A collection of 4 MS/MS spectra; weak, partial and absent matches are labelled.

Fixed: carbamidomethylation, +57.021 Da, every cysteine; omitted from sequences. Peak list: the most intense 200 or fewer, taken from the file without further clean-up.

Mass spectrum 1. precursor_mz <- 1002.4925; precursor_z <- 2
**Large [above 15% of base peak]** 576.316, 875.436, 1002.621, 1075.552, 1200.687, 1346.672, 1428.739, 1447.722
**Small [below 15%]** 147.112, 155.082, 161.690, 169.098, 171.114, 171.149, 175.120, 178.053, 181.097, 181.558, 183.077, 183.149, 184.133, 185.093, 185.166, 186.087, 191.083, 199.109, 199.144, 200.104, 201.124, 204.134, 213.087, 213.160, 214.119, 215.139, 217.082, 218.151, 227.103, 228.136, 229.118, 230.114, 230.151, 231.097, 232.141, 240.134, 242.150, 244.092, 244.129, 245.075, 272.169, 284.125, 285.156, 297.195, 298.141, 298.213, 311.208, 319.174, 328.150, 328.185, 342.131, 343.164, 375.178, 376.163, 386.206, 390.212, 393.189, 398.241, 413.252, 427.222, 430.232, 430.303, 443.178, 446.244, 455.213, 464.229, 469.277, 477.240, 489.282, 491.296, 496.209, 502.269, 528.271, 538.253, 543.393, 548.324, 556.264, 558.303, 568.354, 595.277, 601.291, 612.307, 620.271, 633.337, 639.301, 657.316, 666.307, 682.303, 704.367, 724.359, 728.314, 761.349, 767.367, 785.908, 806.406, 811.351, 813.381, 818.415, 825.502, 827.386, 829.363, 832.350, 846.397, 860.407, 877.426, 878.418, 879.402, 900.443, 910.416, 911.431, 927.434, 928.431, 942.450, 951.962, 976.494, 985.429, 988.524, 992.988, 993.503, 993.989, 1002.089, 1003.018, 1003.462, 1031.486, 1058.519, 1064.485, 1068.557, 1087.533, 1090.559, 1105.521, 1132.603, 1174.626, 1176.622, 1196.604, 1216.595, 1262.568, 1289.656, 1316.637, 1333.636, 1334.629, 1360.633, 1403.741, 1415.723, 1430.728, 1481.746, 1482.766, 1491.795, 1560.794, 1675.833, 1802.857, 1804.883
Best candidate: TPEDLTGDVSIGNAGSVASGR isolated at M+1
Est. probability: 99%
Next best: none
Molecular formula: C81H135N25O34
Peaks accounted for: 171.11 is a2, 175.12 is y1, 181.10 is b2-H2O, 186.09 is int NA, 199.11 is b2, 201.12 is int SI, 215.14 is int LT, 227.10 is int PE, 229.12 is int DL, 232.14 is y2, 244.13 is int GSV, 285.16 is int IGN, 319.17 is y3, 328.15 is b3, 342.13 is int PED, 390.21 is y4, 443.18 is b4, 455.21 is int PEDL, 489.28 is y5, 528.27 is a5, 538.25 is b5-H2O, 556.26 is b5, 558.30 is y6-H2O, 576.32 is y6, 633.34 is y7, 639.30 is b6-H2O, 657.32 is b6, 704.37 is y8, 724.36 is y16++, 811.35 is b8-H2O, 818.42 is y9, 829.36 is b8, 875.44 is y10, 910.42 is b9-H2O, 928.43 is b9, 942.45 is y20-H2O++, 988.52 is y11, 992.99 is p-H2O++, 1058.52 is y12-NH3, 1075.55 is y12, 1174.63 is y13, 1289.66 is y14, 1346.67 is y15, 1447.72 is y16, 1560.79 is y17, 1675.83 is y18, 1804.88 is y19

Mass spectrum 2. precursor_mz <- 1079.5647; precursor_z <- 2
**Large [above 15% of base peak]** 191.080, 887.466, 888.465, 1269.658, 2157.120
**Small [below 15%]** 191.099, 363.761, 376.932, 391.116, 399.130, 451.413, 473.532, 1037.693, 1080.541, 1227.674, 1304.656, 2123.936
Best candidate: unidentified

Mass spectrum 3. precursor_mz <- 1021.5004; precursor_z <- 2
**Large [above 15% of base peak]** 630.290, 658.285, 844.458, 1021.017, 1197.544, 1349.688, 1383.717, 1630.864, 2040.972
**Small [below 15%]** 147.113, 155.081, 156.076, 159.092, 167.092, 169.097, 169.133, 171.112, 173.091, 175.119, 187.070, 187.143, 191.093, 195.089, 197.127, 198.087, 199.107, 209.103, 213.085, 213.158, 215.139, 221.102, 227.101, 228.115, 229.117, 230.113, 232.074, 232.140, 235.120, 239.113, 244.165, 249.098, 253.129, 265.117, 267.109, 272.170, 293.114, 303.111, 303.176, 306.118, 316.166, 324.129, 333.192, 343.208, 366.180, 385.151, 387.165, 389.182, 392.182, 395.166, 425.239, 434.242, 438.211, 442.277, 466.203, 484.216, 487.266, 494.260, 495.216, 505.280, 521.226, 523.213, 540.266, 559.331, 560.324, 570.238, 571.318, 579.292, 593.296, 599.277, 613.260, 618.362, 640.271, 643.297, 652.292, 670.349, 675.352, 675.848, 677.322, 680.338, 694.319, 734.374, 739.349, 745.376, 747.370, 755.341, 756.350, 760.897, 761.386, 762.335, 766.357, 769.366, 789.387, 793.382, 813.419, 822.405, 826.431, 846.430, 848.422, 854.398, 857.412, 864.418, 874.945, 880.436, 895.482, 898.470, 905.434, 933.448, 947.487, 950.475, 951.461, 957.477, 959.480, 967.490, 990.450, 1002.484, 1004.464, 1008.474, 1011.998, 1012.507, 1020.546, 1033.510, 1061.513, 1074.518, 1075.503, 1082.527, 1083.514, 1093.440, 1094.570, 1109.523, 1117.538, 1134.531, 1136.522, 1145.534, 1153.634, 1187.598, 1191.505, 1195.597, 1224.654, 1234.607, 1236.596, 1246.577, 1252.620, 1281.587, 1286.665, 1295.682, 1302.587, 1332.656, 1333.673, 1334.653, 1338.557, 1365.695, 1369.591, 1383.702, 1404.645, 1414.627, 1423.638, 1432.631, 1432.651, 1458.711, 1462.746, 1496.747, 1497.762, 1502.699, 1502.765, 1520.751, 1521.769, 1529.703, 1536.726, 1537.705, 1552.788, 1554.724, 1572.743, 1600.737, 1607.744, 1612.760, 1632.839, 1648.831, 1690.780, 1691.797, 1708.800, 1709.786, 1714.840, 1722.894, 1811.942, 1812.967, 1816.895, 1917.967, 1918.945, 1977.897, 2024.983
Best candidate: YEVEHPVLDDPELATWK isolated at M+1
Est. probability: 99%
Next best: none
Molecular formula: C94H137N21O30
Peaks accounted for: 147.11 is y1, 159.09 is immonium W, 265.12 is a2, 293.11 is b2, 316.17 is y2-NH3, 333.19 is y2, 366.18 is int VEH, 392.18 is b3, 425.24 is int PVLD, 434.24 is y3, 487.27 is y4-H2O, 505.28 is y4, 521.23 is b4, 540.27 is int PVLDD, 599.28 is b10++, 618.36 is y5, 630.29 is a5, 640.27 is b5-H2O, 658.29 is b5, 755.34 is b6, 756.35 is b6 13C, 760.90 is y13++, 844.46 is y7, 854.40 is b7, 874.95 is y15++, 959.48 is y8, 967.49 is b8, 1012.00 is p-H2O++, 1012.51 is p-H2O++ 13C, 1074.52 is y9, 1082.53 is b9, 1187.60 is y10, 1197.54 is b10, 1286.67 is y11, 1365.70 is y12-H2O, 1383.72 is y12, 1423.64 is b12, 1502.77 is y13-H2O, 1536.73 is b13, 1708.80 is b15

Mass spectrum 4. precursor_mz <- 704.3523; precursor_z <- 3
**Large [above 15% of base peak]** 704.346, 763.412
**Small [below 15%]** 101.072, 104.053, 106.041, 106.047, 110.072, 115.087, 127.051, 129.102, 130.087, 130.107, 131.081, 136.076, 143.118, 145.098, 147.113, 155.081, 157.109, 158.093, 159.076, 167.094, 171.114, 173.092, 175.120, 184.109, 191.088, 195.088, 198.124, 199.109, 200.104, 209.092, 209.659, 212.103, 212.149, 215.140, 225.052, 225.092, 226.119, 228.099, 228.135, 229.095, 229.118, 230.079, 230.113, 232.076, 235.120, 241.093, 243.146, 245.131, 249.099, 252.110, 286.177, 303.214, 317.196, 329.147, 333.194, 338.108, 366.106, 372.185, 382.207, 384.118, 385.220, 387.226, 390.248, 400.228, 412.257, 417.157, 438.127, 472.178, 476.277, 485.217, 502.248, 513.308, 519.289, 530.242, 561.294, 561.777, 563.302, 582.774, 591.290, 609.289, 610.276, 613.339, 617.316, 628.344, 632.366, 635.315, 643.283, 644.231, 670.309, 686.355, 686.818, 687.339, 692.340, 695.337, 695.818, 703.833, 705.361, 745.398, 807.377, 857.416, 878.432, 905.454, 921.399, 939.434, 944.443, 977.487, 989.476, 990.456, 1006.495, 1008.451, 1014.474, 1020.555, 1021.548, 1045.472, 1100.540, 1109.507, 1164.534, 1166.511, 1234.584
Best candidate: LWLYKGDGGNQDPFESRK isolated at M+1
Est. probability: 90%
Next best: none
Molecular formula: C95H140N26O29
Peaks accounted for: 101.07 is immonium Q, 129.10 is y1-H2O, 130.09 is y1-NH3, 130.11 is y1-H2O 13C, 136.08 is immonium Y, 147.11 is y1, 229.10 is int GGN, 230.08 is int GDG, 303.21 is y2, 382.21 is y6++, 390.25 is y3, 519.29 is y4, 609.29 is y11-NH3++, 745.40 is y6-H2O, 763.41 is y6, 878.43 is y7, 989.48 is y8-NH3, 990.46 is y17-NH3++, 1006.50 is y8, 1234.58 is y11

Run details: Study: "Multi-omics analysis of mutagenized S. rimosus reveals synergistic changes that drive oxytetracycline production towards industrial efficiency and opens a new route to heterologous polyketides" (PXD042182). Organism of origin: Streptomyces rimosus subsp. rimosus. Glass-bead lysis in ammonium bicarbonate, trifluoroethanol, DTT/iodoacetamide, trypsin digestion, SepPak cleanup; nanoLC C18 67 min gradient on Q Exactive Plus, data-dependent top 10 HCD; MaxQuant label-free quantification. Proteins were cut into peptides with trypsin. Fragments with a clear isotope pattern were recalculated as singly charged ions.